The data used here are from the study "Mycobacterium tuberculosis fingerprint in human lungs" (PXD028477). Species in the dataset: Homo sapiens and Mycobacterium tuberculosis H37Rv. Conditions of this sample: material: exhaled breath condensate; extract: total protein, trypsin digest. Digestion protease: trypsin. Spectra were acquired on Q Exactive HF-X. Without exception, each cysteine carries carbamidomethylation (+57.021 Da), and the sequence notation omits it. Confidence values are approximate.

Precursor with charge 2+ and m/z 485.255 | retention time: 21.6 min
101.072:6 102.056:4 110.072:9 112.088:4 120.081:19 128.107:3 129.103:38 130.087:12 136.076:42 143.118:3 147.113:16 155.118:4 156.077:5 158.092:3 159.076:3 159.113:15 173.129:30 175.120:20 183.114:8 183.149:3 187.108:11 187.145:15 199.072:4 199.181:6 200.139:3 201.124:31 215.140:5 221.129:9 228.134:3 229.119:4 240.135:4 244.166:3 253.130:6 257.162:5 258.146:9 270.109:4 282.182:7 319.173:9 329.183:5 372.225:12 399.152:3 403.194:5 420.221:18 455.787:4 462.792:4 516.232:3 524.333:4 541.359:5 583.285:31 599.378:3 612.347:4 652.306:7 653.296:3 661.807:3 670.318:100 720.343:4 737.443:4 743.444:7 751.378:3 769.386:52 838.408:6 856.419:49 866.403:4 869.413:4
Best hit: LSVSYTGSR
Reliability: 99%
Matched intensity: 62%
Cleavages seen: 7 of 8
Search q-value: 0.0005
Protein match: Alpha-2-macroglobulin (A2M, P01023)
Organism: Homo sapiens
Cleavage: one end was not made by the enzyme
Order not fixed by the main ion series: G7-S8
Interpreted peaks:
101.072 6 ?
102.056 4 ?
110.072 9 ?
112.088 4 Imm-R-NH3
120.081 19 ?
128.107 3 ?
129.103 38 ?
130.087 12 ?
136.076 42 Imm-Y
143.118 3 ?
147.113 16 ?
155.118 4 ?
156.077 5 ?
158.092 3 y1-NH3+
159.076 3 int. TG
159.113 15 int. SV-CO
173.129 30 a2+
175.120 20 y1+
183.114 8 b2-H2O+
183.149 3 ?
187.108 11 int. SV
187.145 15 ?
199.072 4 ?
199.181 6 ?
200.139 3 ?
201.124 31 b2+
215.140 5 ?
221.129 9 ?
228.134 3 ?
229.119 4 ?
240.135 4 ?
244.166 3 ?
253.130 6 ?
257.162 5 ?
258.146 9 ?
270.109 4 ?
282.182 7 b3-H2O+
319.173 9 y3+
329.183 5 ?
372.225 12 ?
399.152 3 ?
403.194 5 y4-NH3+
420.221 18 y4+
455.787 4 ?
462.792 4 ?
516.232 3 ?
524.333 4 ?
541.359 5 ?
583.285 31 y5+
599.378 3 ?
612.347 4 ?
652.306 7 y6-H2O+
653.296 3 y6-NH3+
661.807 3 ?
670.318 100 y6+
720.343 4 ?
737.443 4 ?
743.444 7 ?
751.378 3 y7-H2O+
769.386 52 y7+
838.408 6 y8-H2O+
856.419 49 y8+
866.403 4 ?
869.413 4 ?